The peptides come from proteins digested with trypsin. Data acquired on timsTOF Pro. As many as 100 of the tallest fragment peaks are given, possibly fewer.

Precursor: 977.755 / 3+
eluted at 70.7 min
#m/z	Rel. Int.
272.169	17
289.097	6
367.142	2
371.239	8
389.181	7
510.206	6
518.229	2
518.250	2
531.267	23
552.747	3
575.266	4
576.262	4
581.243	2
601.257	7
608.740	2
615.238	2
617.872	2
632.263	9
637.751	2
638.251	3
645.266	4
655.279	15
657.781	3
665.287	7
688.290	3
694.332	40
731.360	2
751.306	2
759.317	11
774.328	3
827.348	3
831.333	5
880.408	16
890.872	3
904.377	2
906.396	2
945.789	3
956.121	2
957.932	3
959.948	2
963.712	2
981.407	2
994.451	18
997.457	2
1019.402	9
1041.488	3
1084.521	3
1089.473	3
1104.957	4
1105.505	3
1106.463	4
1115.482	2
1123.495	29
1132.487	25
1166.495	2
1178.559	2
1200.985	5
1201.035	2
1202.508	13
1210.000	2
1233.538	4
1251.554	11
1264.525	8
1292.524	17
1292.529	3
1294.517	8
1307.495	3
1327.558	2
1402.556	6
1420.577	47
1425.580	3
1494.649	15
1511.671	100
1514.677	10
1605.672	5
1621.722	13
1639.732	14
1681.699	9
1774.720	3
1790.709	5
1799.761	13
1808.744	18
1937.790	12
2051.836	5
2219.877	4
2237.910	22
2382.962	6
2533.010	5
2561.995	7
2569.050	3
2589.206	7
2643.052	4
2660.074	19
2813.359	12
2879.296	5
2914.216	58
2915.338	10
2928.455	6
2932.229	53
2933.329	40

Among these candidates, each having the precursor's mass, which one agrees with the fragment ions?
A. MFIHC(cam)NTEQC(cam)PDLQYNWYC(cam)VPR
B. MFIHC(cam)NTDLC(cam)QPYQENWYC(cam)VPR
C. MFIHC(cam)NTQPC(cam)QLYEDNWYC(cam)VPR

B, namely MFIHC(cam)NTDLC(cam)QPYQENWYC(cam)VPR.

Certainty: 99%
Fragment assignments: 272.17 = y2, 289.10 = int C(cam)Q, 371.24 = y3, 389.18 = int QPY, 510.21 = b8++, 531.27 = y4, 632.26 = int PYQEN, 637.75 = b10-H2O++, 638.25 = b10-NH3++, 694.33 = y5, 759.32 = b12++, 880.41 = y6, 904.38 = b7, 994.45 = y7, 1019.40 = b8, 1106.46 = y8-NH3, 1123.50 = y8, 1132.49 = b9, 1200.99 = b18++, 1233.54 = y9-H2O, 1251.55 = y9, 1264.53 = a10, 1292.52 = b10, 1402.56 = b11-H2O, 1420.58 = b11, 1494.65 = y11-NH3, 1511.67 = y11, 1621.72 = y12-H2O, 1639.73 = y12, 1799.76 = y13, 1808.74 = b14, 1937.79 = b15, 2051.84 = b16, 2237.91 = b17, 2382.96 = b18-H2O, 2643.05 = b20-NH3, 2660.07 = b20